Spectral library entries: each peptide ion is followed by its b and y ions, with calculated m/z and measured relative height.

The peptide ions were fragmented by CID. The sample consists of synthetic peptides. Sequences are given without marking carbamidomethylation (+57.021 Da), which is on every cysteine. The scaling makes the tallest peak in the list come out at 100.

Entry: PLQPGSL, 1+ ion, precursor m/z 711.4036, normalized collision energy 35
211.14	5 "b2"
219.13	2 "y2"
276.16	4 "y3"
339.20	100 "b3"
373.21	84 "y4"
436.26	2 "b4"
493.28	5 "b5"
501.27	18 "y5"
580.31	32 "b6"

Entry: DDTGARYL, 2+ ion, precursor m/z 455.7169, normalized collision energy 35
132.10	4 "y1"
231.06	44 "b2"
295.17	24 "y2"
308.64	1 "b6(2+)"
332.11	73 "b3"
340.69	51 "y6(2+)"
389.13	20 "b4"
390.17	11 "b7(2+)"
398.20	9 "y7(2+)"
451.27	15 "y3"
460.17	1 "b5"
522.30	35 "y4"
579.32	100 "y5"
616.27	24 "b6"
680.37	79 "y6"
779.33	28 "b7"

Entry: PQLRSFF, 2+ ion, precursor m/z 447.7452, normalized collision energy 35
166.09	16 "y1"
226.12	35 "b2"
248.16	3 "b4(2+)"
291.67	2 "b5(2+)"
313.15	4 "y2"
339.20	6 "b3"
365.21	34 "b6(2+)"
399.22	3 "y6(2+)"
495.30	7 "b4"
556.29	17 "y4"
582.34	5 "b5"
669.37	100 "y5"
729.40	28 "b6"
797.43	29 "y6"

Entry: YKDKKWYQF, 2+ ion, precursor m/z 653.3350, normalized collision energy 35
268.15	2 "b4(2+)"
292.17	11 "b2"
294.14	8 "y2"
332.19	3 "b5(2+)"
386.19	2 "y5(2+)"
407.19	20 "b3"
425.23	5 "b6(2+)"
450.24	5 "y6(2+)"
457.21	6 "y3"
506.77	8 "b7(2+)"
535.29	18 "b4"
570.80	100 "b8(2+)"
571.80	29 "y8(2+)"
643.29	56 "y4"
663.38	8 "b5"
771.38	10 "y5"
849.46	13 "b6"
899.48	26 "y6"
1012.53	22 "b7"
1014.50	13 "y7"
1140.58	2 "b8"
1142.60	1 "y8"

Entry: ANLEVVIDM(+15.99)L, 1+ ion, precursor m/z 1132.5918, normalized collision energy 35
394.16	3 "y3"
428.21	1 "b4"
507.25	8 "y4"
527.28	14 "b5"
606.32	31 "y5"
626.35	44 "b6"
705.39	17 "y6"
739.43	44 "b7"
834.43	4 "y7"
854.46	33 "b8"
947.51	9 "y8"
1001.50	100 "b9"
1061.55	2 "y9"

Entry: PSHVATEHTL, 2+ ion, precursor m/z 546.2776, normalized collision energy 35
185.09	3 "b2"
233.15	10 "y2"
322.15	11 "b3"
336.17	2 "y6(2+)"
361.68	2 "b7(2+)"
370.21	7 "y3"
421.22	43 "b4"
430.21	35 "b8(2+)"
454.24	78 "y8(2+)"
480.73	100 "b9(2+)"
492.26	16 "b5"
497.75	18 "y9(2+)"
499.25	19 "y4"
593.30	17 "b6"
600.30	19 "y5"
671.34	46 "y6"
722.35	11 "b7"
770.40	20 "y7"
859.41	10 "b8"
907.46	7 "y8"
994.50	3 "y9"

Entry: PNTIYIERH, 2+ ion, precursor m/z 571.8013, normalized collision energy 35
212.10	12 "b2"
312.18	34 "y2"
313.15	21 "b3"
359.19	2 "y5(2+)"
415.73	7 "y6(2+)"
426.23	17 "b4"
441.22	15 "y3"
466.25	5 "y7(2+)"
494.27	13 "b8(2+)"
523.27	18 "y8(2+)"
554.30	100 "y4"
589.30	4 "b5"
702.38	3 "b6"
717.37	77 "y5"
830.45	26 "y6"
831.42	15 "b7"
931.50	23 "y7"
987.53	62 "b8"
1045.54	2 "y8"

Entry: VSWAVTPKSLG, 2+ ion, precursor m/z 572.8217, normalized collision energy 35
187.11	4 "b2"
189.12	1 "y2"
351.21	2 "y7(2+)"
373.19	7 "b3"
386.73	4 "y8(2+)"
404.25	4 "y4"
435.25	2 "b8(2+)"
444.22	40 "b4"
478.76	6 "b9(2+)"
479.77	58 "y9(2+)"
501.30	63 "y5"
523.29	4 "y10(2+)"
535.31	37 "b10(2+)"
543.29	50 "b5"
602.35	100 "y6"
644.34	17 "b6"
701.42	68 "y7"
741.39	2 "b7"
772.46	32 "y8"
869.49	4 "b8"
956.52	14 "b9"
958.54	10 "y9"
1045.57	2 "y10"

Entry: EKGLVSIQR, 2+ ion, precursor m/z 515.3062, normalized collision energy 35
175.12	4 "y1"
258.14	10 "b2"
303.18	9 "y2"
315.17	3 "b3"
416.26	9 "y3"
428.25	8 "b4"
450.78	26 "y8(2+)"
503.29	71 "y4"
527.32	4 "b5"
602.36	67 "y5"
614.35	2 "b6"
715.45	11 "y6"
727.43	1 "b7"
772.47	100 "y7"
855.49	2 "b8"

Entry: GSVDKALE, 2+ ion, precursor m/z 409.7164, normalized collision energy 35
145.06	11 "b2"
148.06	40 "y1"
244.13	8 "b3"
261.14	12 "y2"
332.18	4 "y3"
336.19	5 "b7(2+)"
337.69	46 "y6(2+)"
359.16	7 "b4"
381.21	10 "y7(2+)"
460.28	8 "y4"
487.25	5 "b5"
558.29	13 "b6"
575.30	66 "y5"
671.37	100 "b7"
674.37	50 "y6"

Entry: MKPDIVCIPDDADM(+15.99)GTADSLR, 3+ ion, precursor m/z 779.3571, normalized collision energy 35
260.14	5 "b2"
288.20	1 "y2"
375.24	10 "y3"
422.71	2 "b7(2+)"
433.71	5 "y8(2+)"
472.22	3 "b4"
479.25	2 "b8(2+)"
490.26	11 "y4"
491.22	7 "y9(2+)"
526.74	4 "y10(2+)"
527.77	1 "b9(2+)"
561.30	18 "y5"
584.25	3 "y11(2+)"
585.31	10 "b5"
642.80	4 "b11(2+)"
662.35	13 "y6"
678.32	4 "b12(2+)"
684.37	14 "b6"
690.29	100 "y13(2+)"
719.37	33 "y7"
735.83	13 "b13(2+)"
746.83	27 "y14(2+)"
809.35	6 "b14(2+)"
826.85	10 "y15(2+)"
837.86	1 "b15(2+)"
844.41	15 "b7"
866.40	15 "y8"
876.38	11 "y16(2+)"
888.39	5 "b16(2+)"
923.90	3 "b17(2+)"
932.92	2 "y17(2+)"
957.49	78 "b8"
981.43	22 "y9"
1038.96	39 "y19(2+)"
1052.47	7 "y10"
1054.54	2 "b9"
1167.49	5 "y11"
1169.57	5 "b10"
1282.52	3 "y12"
1284.60	3 "b11"
1355.63	5 "b12"
1379.57	21 "y13"
1470.66	2 "b13"